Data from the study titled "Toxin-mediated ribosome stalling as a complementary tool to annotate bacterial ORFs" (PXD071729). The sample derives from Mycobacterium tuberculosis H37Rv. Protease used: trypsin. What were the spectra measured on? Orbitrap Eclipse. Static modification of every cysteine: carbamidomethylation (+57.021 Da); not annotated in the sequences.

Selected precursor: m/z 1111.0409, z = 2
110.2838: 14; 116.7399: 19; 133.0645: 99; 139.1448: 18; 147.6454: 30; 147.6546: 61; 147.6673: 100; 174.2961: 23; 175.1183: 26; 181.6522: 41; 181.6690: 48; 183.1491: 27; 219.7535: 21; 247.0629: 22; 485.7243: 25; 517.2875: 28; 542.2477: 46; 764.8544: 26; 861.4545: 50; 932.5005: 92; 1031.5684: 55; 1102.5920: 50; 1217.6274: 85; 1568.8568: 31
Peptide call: YDAPLESDIDAVAGTVSGWVR, probability 0.90
Modifications: none
Calculated mass: 2220.0699 Da
Precursor mass error: -1.2 ppm
Bond coverage: 7 of 20
Source protein: Putative acetolactate synthase large subunit IlvX (ilvX, O53554)
Protein's organism: Mycobacterium tuberculosis
Neutral mass: 2220.067 Da
Order not shown by the fragments: Y1-I9, G14-S17, G18-V20
Labelled peaks: y1 (175.1183); y4 (517.2875); y8 (861.4545); y9 (932.5005); y10 (1031.5684); y11 (1102.5920); y12 (1217.6274); PLESD internal (542.2477)